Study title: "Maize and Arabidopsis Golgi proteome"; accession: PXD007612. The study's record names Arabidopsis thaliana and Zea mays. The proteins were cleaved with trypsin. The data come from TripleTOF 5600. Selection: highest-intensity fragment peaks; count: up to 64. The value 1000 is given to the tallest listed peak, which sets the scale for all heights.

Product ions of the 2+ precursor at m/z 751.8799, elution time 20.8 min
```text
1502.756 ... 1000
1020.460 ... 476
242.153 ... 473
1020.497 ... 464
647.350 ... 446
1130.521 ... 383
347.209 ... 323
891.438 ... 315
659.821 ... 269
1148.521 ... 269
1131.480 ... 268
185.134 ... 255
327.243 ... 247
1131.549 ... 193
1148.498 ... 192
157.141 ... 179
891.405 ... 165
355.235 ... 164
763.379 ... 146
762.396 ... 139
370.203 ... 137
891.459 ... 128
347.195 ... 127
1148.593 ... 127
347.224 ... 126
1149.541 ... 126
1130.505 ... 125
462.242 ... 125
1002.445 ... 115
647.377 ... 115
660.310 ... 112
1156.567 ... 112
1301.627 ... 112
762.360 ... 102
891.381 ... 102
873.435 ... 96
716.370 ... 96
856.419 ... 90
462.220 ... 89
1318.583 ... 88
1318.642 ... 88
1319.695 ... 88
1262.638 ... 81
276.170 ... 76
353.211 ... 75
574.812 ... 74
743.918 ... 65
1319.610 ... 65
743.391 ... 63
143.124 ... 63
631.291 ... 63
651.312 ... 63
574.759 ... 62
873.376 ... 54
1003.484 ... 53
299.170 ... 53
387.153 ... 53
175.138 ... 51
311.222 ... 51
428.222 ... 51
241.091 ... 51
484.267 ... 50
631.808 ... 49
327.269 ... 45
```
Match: ALGLQEEDGKDATR
Match confidence: near certain
Mods: none; Error: +5.3 ppm; Share of listed intensity explained: 59%; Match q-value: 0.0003; Order not shown by the fragments: G9-K10, T13-R14
Fragment ions: {"185.134": "b2", "242.153": "b3", "276.170": "y2", "299.170": "int. GLQ", "327.243": "a4", "347.209": "y3", "355.235": "b4", "387.153": "int. QEE", "428.222": "int. GLQE", "462.220": "y4", "574.759": "y10(2+)", "631.291": "y11(2+)", "647.350": "y6", "651.312": "y12-17(2+)", "659.821": "y12(2+)", "716.370": "y13(2+)", "743.391": "precursor-17(2+)", "762.360": "y7", "856.419": "b8", "873.435": "y8-18", "891.405": "y8", "1002.445": "y9-18", "1020.460": "y9", "1130.505": "y10-18", "1131.480": "y10-17", "1148.521": "y10", "1149.541": "y10 M+1", "1156.567": "b11", "1301.627": "y12-17", "1318.642": "y12", "1502.756": "precursor"}